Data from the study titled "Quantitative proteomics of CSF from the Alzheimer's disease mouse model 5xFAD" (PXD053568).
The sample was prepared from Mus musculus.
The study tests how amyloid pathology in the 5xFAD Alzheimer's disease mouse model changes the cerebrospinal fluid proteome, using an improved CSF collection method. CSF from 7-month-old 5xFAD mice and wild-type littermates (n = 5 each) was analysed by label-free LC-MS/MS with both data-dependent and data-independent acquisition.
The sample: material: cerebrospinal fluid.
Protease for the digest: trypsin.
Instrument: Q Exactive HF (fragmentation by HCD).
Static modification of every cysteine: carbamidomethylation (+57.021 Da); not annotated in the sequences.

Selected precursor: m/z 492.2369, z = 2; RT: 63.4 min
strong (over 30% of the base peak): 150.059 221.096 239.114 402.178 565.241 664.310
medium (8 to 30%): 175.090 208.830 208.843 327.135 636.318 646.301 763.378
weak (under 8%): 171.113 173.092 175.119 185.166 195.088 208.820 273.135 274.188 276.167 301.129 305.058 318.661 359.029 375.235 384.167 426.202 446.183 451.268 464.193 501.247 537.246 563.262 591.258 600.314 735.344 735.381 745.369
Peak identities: y1 at 150.059 | internal VA at 171.113 | y2 at 221.096 | b2 at 239.114 | internal HY-CO at 273.135 | internal HY at 301.129 | internal YY at 327.135 | b3-H2O at 384.167 | b3 at 402.178 | internal YYV at 426.202 | internal HYY at 464.193 | a4 at 537.246 | internal HYYV at 563.262 | b4 at 565.241 | a5 at 636.318 | b5-H2O at 646.301 | b5 at 664.310 | a6 at 735.381 | b6 at 763.378
Matches:
  THYYVVAM	99%
Calculated monoisotopic mass: 982.4582 Da | Error: +1.0 ppm | Share of listed intensity explained: 78% | Bonds covered: 6 of 7 | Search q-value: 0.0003 | Protein: Inhibitor of carbonic anhydrase (Inhca, Q9DBD0) | Measured neutral mass: 982.459 Da | Cleavage: one end was not made by the enzyme | Order not shown by the fragments: T1-H2